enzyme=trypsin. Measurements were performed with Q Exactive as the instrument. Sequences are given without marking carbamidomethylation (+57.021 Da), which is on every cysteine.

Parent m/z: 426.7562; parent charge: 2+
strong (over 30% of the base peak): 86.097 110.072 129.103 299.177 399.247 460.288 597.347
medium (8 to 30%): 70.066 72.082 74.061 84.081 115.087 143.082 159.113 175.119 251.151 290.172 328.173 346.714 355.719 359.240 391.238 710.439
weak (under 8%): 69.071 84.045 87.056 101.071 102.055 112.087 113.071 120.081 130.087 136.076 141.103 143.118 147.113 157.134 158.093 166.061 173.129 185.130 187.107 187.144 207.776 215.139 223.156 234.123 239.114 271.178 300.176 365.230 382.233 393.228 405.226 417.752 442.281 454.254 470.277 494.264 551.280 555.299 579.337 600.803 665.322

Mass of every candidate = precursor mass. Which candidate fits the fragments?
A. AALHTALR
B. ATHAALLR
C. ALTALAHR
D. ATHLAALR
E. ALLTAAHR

(A)

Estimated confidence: 99%
Interpreted peaks: 74.061 [imm T], 86.097 [imm L/I], 110.072 [imm H], 112.087 [imm R-17], 115.087 [a2], 143.082 [b2], 157.134 [internal AL-28], 158.093 [y1-17], 175.119 [y1], 185.130 [internal AL], 223.156 [internal LH-28], 239.114 [internal HT], 251.151 [internal LH], 271.178 [y2-17], 290.172 [y5-18^2], 299.177 [y5^2], 346.714 [y6-18^2], 355.719 [y6^2], 359.240 [y3], 365.230 [a4], 382.233 [y7-18^2], 391.238 [y7^2], 393.228 [b4], 417.752 [parent-18^2], 442.281 [y4-18], 460.288 [y4], 579.337 [y5-18], 597.347 [y5]